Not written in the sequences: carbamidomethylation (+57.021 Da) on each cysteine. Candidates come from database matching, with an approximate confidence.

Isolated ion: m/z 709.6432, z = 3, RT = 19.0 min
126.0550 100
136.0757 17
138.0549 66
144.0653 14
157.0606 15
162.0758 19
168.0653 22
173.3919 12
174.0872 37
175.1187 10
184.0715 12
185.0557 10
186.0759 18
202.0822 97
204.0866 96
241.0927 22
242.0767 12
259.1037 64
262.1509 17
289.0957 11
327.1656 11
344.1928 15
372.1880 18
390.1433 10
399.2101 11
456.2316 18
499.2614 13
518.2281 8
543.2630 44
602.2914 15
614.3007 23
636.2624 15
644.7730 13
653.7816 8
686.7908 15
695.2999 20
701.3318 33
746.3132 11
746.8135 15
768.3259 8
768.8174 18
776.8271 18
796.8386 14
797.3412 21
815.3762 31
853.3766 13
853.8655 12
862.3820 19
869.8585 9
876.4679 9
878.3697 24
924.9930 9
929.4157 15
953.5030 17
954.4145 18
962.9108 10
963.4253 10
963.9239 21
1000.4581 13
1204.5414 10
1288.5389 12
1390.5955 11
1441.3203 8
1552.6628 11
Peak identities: b2 (202.08), b3 (259.10), y5 (543.26), a2 (174.09), y7 (701.33), y8 (815.38), y14(2+) (878.37), y6 (614.30), b3-18 (241.09), y13(2+)+i (797.34), y16(2+)+i (963.92), y16-18(2+) (954.41), b4 (372.19), y4 (456.23), imm Y (136.08), y2 (262.15), a4 (344.19), y9 (929.42), y12-17(2+) (636.26), y13(2+) (796.84), y12(2+) (644.77), y10 (1000.46), b3-17 (242.08), b2-18 (184.07), y12 (1288.54), y3 (399.21), internal-CQ (289.10), y1 (175.12), y16(2+) (963.43), b2-17 (185.06), y14-17(2+) (869.86), b5-17 (518.23)
Shortlist: {"NSGLYT[+203.0794]CQANNSASGHSR": 0.90}
Modified residues: an N-acetylhexosamine on T6; Elemental formula: C83H131N29O35S; Theoretical neutral mass: 2125.9083 Da; Precursor neutral mass: 2125.908 Da; Residues the ladder does not order: N1-S2, C7-Q8

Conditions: The sample: organism: human gut microbiota; material: fecal microbes (stool). Digest: trypsin. The instrument was Orbitrap Fusion, and the fragmentation method was HCD.